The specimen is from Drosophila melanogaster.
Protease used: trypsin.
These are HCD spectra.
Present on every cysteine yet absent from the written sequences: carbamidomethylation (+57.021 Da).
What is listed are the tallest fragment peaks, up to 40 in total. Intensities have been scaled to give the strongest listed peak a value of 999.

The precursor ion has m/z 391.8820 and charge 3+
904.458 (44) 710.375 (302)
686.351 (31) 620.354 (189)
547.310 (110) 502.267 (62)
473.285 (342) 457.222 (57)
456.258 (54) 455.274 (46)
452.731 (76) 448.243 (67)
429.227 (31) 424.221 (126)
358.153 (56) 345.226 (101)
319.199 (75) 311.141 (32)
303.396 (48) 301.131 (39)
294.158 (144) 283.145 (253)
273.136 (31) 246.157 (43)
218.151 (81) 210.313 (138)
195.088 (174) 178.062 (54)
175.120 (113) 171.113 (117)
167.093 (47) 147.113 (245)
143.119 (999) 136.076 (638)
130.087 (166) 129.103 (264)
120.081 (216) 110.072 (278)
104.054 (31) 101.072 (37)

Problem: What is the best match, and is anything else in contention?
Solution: GIVGHYVETAK [0.99]

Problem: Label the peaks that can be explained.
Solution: 143.119 -> a2 | 136.076 -> immonium Y | 710.375 -> y6 | 110.072 -> immonium H | 129.103 -> y1-H2O | 147.113 -> y1 | 195.088 -> int. GH | 130.087 -> y1-NH3 | 294.158 -> int. VGH | 424.221 -> y7^2 | 171.113 -> b2 | 547.310 -> y5 | 218.151 -> y2 | 452.731 -> y8^2 | 319.199 -> y3 | 448.243 -> y4 | 502.267 -> y9^2 | 457.222 -> int. VGHY | 358.153 -> int. GHY | 167.093 -> int. GH-CO | 904.458 -> y8 | 301.131 -> int. HY | 273.136 -> int. HY-CO

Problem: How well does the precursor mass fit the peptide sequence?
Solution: Calculated m/z 391.8803 implies an error of +4.4 ppm.

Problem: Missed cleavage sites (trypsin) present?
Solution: None present.

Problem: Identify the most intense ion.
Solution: Peak at m/z 143.119, assigned a2: the first 2 residues (GI), charge 1+, minus CO.